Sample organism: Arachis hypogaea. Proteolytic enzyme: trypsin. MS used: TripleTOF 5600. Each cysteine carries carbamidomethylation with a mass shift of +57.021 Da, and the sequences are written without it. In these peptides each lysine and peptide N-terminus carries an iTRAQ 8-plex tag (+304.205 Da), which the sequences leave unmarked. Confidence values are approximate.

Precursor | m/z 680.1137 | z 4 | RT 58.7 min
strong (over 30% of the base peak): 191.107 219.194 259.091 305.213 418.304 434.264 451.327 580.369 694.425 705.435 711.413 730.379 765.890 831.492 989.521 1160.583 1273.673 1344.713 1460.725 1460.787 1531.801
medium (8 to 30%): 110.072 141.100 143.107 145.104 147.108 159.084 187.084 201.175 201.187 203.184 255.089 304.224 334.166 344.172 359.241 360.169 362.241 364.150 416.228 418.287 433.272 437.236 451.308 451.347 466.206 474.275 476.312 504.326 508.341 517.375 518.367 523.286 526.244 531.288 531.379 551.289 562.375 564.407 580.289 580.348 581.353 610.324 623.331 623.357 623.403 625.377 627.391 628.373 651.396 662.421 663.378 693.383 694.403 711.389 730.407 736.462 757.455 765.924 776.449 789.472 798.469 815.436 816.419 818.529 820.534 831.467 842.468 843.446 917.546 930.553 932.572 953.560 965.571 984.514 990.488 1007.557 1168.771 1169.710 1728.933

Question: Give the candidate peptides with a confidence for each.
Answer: EFLHVDDLADAVVFMMEK (confident)

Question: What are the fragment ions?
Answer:
110.072 → imm(H)
305.213 → tag ion
434.264 → b1
451.327 → y1
523.286 → b6^2+
580.369 → y2
693.383 → y3-18
694.403 → b3
711.413 → y3
730.379 → b10^2+
765.890 → b11^2+
815.436 → b12^2+
831.467 → b4
930.553 → b5
989.521 → y5
1160.583 → b7
1273.673 → b8
1344.713 → b9
1728.933 → b13